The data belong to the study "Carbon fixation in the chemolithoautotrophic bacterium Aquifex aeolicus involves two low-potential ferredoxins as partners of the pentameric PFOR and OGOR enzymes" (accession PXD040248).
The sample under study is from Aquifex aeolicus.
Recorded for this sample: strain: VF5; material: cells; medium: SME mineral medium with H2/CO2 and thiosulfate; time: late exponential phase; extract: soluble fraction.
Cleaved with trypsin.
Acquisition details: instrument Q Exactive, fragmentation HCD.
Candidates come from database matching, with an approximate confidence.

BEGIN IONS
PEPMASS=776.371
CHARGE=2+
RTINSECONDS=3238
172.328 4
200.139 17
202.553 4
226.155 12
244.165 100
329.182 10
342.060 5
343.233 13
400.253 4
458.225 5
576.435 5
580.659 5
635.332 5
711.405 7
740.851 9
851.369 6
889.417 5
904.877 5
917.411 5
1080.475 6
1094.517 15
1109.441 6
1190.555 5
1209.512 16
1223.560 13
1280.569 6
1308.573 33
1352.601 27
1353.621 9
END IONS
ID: AKEEGC[Carbamidomethyl]EIYEVPK (99%)
Chemical formula: C67H106N16O24S
Bonds covered: 8 of 12
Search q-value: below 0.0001
Protein: Bifunctional phosphoglucose/phosphomannose isomerase (aq_750, O66954)
Neutral mass: 1550.727 Da
Ion assignments:
200.14	b2
226.16	y2-H2O
244.17	y2
329.18	b3
343.23	y3
458.23	b4
635.33	y5
740.85	y12 2+
917.41	b8
1080.48	b9
1094.52	y9
1209.51	b10
1223.56	y10
1308.57	b11
1352.60	y11